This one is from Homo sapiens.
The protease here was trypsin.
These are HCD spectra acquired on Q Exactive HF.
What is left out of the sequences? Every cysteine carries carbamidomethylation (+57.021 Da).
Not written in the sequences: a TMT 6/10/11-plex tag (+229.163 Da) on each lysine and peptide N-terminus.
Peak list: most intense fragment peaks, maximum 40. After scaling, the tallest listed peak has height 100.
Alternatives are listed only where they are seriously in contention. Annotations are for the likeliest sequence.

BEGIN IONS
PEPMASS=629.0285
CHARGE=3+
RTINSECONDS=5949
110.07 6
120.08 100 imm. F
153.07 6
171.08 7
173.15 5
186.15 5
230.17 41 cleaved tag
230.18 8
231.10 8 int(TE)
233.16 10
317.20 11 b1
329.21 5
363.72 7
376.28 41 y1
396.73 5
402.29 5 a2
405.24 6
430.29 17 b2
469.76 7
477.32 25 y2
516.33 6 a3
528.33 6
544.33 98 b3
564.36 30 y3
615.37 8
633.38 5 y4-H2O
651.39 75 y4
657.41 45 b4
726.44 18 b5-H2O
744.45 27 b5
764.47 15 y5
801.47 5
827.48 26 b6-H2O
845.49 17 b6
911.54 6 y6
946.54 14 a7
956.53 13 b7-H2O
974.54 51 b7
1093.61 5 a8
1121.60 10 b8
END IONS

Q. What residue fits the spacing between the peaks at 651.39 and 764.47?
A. The spacing comes out at 113.08. That corresponds to leucine or isoleucine (L/I), residue mass 113.08.

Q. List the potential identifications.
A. SLNLSTEFISSTK
Certainty: 0.99

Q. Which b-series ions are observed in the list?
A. b1, b2, b3, b4, b5, b6, b7 and b8.